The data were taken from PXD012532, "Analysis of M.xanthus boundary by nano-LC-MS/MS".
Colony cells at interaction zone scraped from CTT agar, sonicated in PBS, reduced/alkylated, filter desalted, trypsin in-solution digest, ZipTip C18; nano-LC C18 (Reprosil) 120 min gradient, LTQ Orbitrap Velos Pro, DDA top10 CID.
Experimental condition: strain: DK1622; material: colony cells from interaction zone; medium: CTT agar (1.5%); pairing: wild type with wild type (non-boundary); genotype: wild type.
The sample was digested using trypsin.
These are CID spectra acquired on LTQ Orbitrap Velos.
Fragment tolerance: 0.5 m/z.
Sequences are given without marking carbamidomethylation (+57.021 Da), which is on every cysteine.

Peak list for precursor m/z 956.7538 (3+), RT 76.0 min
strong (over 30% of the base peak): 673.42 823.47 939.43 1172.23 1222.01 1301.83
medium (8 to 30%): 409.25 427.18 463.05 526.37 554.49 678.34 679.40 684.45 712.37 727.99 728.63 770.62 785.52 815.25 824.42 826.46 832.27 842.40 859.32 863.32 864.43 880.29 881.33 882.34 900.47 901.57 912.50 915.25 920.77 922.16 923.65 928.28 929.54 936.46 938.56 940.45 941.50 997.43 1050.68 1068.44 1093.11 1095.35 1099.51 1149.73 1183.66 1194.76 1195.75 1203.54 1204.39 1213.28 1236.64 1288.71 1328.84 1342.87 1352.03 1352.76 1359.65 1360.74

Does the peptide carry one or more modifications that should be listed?
Modifications to report: none.

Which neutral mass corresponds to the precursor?
By the relation M = (m/z − 1.00728) × 3, M is 2867.240 Da.

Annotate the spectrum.
427.18 y3 +CTF | 526.37 y4 +V | 997.43 y9 | 1068.44 y10 +A | 880.29 y15^2 | 1203.54 y21^2 | 463.05 b4 | 936.46 b16^2 | 1050.68 b19^2 +GGN | 1172.23 b21^2 +NE | 1222.01 b22^2 +V | 1301.83 b23^2 +C | 1352.03 b24^2 +T | 929.54 b9-NH3

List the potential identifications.
YNNAPTTALYDCRPYAGGNNEVCTF
Match probability: 0.99
Other contenders: nothing close